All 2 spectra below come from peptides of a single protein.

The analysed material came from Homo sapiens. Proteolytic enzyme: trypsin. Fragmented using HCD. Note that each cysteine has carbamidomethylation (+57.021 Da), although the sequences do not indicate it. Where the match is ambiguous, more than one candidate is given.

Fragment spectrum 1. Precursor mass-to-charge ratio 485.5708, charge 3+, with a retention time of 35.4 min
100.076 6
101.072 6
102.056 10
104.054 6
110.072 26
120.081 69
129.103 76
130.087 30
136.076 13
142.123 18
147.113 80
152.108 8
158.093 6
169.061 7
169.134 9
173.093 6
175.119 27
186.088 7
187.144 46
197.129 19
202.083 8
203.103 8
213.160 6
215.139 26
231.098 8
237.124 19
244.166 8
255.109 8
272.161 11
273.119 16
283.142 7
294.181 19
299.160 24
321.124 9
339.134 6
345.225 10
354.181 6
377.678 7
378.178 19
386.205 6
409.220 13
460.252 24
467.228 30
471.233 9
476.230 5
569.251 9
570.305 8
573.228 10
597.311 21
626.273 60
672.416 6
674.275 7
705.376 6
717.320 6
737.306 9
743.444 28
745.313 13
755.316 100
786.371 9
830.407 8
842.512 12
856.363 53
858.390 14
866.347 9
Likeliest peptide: DREGDTALHDAVR, probability 0.99
Peak assignments: 175.12 -> y1 | 110.07 -> imm(H) | 299.16 -> y5++ | 460.25 -> y4 | 597.31 -> y5 | 858.39 -> b8 | 745.31 -> b7 | 573.23 -> b5 | 345.23 -> y3 | 102.06 -> imm(E) | 255.11 -> b2-NH3 | 830.41 -> a8 | 674.28 -> b6 | 158.09 -> y1-NH3 | 717.32 -> a7
Likely co-fragmented peptide: LTEGCSFR/2 at m/z 485.23, with 215.14 -> b2 | 409.22 -> y3 | 569.25 -> y4 | 626.27 -> y5 | 755.32 -> y6 | 856.36 -> y7

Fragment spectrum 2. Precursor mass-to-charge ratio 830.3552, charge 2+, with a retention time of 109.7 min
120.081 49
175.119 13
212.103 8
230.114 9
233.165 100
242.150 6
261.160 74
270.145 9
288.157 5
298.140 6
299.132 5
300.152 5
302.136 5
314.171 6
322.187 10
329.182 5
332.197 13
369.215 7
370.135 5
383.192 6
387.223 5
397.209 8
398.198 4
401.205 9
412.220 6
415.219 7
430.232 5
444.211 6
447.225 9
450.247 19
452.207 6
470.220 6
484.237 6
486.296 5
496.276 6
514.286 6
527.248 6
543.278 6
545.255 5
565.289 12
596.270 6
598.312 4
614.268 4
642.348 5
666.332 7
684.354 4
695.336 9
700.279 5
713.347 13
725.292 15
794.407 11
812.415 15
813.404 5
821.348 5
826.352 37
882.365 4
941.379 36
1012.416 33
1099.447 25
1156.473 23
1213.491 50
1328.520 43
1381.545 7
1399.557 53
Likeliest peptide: FLADGGSADTCDQFR, probability 0.99
Peak assignments: 233.17 -> a2 | 261.16 -> b2 | 1399.56 -> y13 | 1213.49 -> y11 | 120.08 -> imm(F) | 1328.52 -> y12 | 826.35 -> y6 | 941.38 -> y7 | 1012.42 -> y8 | 1099.45 -> y9 | 1156.47 -> y10 | 450.25 -> y3 | 175.12 -> y1 | 332.20 -> b3 | 322.19 -> y2 | 447.23 -> b4 | 1381.55 -> y13-H2O | 700.28 -> y13++ | 821.35 -> parent-H2O++

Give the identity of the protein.
Ankyrin repeat domain-containing protein 2 (ANKRD2, Q9GZV1).

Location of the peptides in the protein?
FLADGGSADTCDQFR (167-181), DREGDTALHDAVR (277-289).

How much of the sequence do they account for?
They cover 8% of the protein, 28 of its 360 residues.